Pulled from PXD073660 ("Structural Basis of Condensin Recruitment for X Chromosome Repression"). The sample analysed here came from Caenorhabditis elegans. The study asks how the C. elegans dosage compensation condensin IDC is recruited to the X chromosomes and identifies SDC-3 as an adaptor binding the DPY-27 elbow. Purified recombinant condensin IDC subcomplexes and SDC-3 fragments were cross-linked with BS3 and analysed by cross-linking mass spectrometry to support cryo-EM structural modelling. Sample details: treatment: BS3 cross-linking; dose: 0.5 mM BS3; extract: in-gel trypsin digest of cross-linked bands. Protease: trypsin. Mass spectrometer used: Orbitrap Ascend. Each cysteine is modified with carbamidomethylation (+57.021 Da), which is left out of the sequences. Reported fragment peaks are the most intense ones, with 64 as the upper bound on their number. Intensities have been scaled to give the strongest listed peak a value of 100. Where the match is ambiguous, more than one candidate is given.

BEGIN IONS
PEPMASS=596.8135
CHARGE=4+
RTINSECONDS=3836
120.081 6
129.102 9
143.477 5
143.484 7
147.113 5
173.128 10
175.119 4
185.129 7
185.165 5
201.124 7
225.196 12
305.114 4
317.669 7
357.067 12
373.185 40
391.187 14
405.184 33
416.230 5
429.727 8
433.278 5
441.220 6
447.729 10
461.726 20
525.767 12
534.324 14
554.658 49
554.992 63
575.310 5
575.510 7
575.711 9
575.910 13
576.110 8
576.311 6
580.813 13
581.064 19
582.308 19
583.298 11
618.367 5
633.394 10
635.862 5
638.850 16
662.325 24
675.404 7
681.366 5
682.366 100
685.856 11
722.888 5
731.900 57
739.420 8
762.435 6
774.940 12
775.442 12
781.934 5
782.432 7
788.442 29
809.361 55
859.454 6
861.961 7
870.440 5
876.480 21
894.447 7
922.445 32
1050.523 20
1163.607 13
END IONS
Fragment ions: -
Ranking: unknown